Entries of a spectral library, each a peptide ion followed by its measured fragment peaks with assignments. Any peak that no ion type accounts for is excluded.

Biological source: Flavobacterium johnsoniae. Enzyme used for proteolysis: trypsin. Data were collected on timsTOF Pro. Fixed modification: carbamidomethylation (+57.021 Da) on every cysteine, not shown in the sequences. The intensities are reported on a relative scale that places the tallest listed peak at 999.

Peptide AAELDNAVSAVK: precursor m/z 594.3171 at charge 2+
404.252 465 y4
503.317 288 y5
523.286 190 y10(2+)
688.394 546 y7
803.422 999 y8
916.513 788 y9
1045.550 466 y10
1187.629 458 parent
ID confidence: 0.99

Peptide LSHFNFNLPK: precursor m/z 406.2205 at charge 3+
244.165 583 y2
338.185 826 b3
357.251 500 y3
486.210 941 SHFN internal
500.263 256 y8-17(2+)
581.278 261 b5-18
599.287 999 b5
618.361 287 y5
746.355 249 b6
843.376 336 b7-17
862.442 342 y7-17
879.489 281 y7
ID confidence: 0.98

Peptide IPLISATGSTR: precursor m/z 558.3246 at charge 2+
211.148 31 b2
324.228 135 b3
409.318 42 a4
411.262 49 PLIS internal
420.218 44 y4
437.317 38 b4
482.300 16 PLISA internal
521.269 115 y5
524.347 22 b5
575.287 15 y6-17
577.370 18 b6-18
592.305 213 y6
595.383 11 b6
661.328 31 y7-18
679.339 756 y7
774.416 46 y8-18
792.423 524 y8
887.492 20 y9-18
905.506 312 y9
1002.559 999 y10
1115.646 684 parent
ID confidence: 0.99